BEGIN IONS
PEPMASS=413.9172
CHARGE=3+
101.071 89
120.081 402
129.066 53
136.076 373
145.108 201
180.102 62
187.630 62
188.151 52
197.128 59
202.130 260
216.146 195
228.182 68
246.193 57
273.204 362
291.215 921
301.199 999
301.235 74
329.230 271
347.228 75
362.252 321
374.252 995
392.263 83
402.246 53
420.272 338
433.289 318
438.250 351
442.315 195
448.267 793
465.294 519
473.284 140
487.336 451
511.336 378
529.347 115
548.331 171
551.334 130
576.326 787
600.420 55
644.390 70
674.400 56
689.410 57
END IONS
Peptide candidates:
1. (itraq4)-GVFQILM(ox)K(itraq4) (99%)
Mods: an iTRAQ 4-plex tag on the N-terminus, oxidation on M7 and an iTRAQ 4-plex tag on K8; Chemical formula: C52[13C]6H98N12[15N]2O13S; Intensity explained: 67%; Backbone bonds with an ion: 7 of 7; Species: Mus musculus; Neutral mass: 1238.730 Da
Assignments: 291.215 = y1, 438.250 = y2, 551.334 = y3, 202.130 = b1, 301.199 = b2, 448.267 = b3, 576.326 = b4, 689.410 = b5, 374.252 = y2-CH4SO, 487.336 = y3-CH4SO, 600.420 = y4-CH4SO, 273.204 = a2, 420.272 = a3, 548.331 = a4, 101.071 = Q immonium, 120.081 = F immonium, 145.108 = whole tag

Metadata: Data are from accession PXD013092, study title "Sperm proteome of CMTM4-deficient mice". In terms of species, the sample is from Mus musculus. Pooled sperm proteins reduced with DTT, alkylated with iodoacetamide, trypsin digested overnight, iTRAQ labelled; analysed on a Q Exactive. Conditions of this sample: material: sperm; itraq mix: Cmtm4 knockout and wild type. Proteins were proteolysed with trypsin. The measurements were made on Q Exactive.